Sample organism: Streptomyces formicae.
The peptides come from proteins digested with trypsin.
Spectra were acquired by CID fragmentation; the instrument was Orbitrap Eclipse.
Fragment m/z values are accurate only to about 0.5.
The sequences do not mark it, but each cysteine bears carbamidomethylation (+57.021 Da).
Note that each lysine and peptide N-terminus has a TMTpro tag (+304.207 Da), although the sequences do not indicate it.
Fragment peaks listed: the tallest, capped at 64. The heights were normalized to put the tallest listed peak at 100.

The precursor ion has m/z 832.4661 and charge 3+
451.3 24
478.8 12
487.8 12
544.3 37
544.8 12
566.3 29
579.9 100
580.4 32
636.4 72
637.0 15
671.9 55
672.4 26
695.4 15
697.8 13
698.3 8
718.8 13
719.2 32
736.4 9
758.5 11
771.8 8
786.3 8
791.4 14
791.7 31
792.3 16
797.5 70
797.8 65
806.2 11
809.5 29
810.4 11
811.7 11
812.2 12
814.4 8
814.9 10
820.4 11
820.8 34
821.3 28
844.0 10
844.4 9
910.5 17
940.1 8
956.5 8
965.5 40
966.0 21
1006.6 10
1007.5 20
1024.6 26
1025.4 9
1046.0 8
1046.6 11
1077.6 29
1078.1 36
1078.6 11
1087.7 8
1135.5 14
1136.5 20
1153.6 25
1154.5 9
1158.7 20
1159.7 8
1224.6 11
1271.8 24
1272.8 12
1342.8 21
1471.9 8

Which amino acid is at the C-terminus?
K, that is, lysine.

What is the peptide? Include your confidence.
1. QILVSELALAENTNEDK 99%

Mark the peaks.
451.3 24 y1+
478.8 12 unassigned
487.8 12 unassigned
544.3 37 unassigned
544.8 12 unassigned
566.3 29 y2+
579.9 100 b8++
580.4 32 unassigned
636.4 72 b9++
637.0 15 unassigned
671.9 55 b10++
672.4 26 unassigned
695.4 15 y3+
697.8 13 unassigned
698.3 8 unassigned
718.8 13 unassigned
719.2 32 unassigned
736.4 9 b11++
758.5 11 b4+
771.8 8 unassigned
786.3 8 unassigned
791.4 14 unassigned
791.7 31 unassigned
792.3 16 unassigned
797.5 70 unassigned
797.8 65 unassigned
806.2 11 unassigned
809.5 29 y4+
810.4 11 y4+ isotope
811.7 11 unassigned
812.2 12 unassigned
814.4 8 unassigned
814.9 10 unassigned
820.4 11 unassigned
820.8 34 unassigned
821.3 28 unassigned
844.0 10 b13++
844.4 9 unassigned
910.5 17 y5+
940.1 8 unassigned
956.5 8 b15-H2O++ or b6-H2O+
965.5 40 b15++
966.0 21 unassigned
1006.6 10 unassigned
1007.5 20 y6-NH3+
1024.6 26 y6+
1025.4 9 y6+ isotope
1046.0 8 unassigned
1046.6 11 unassigned
1077.6 29 unassigned
1078.1 36 unassigned
1078.6 11 unassigned
1087.7 8 b7+
1135.5 14 y7-H2O+
1136.5 20 y7-NH3+
1153.6 25 y7+
1154.5 9 y7+ isotope
1158.7 20 b8+
1159.7 8 b8+ isotope
1224.6 11 y8+
1271.8 24 b9+
1272.8 12 b9+ isotope
1342.8 21 b10+
1471.9 8 b11+

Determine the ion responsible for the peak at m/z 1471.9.
The peak at m/z 1471.9 is the ion b11+, which here means the first 11 residues (QILVSELALAE), charge 1+.

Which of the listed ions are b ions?
b4, b7, b8, b9, b10, b11, b13 and b15.

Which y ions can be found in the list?
y1, y2, y3, y4, y5, y6, y7 and y8.

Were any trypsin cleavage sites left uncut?
None present.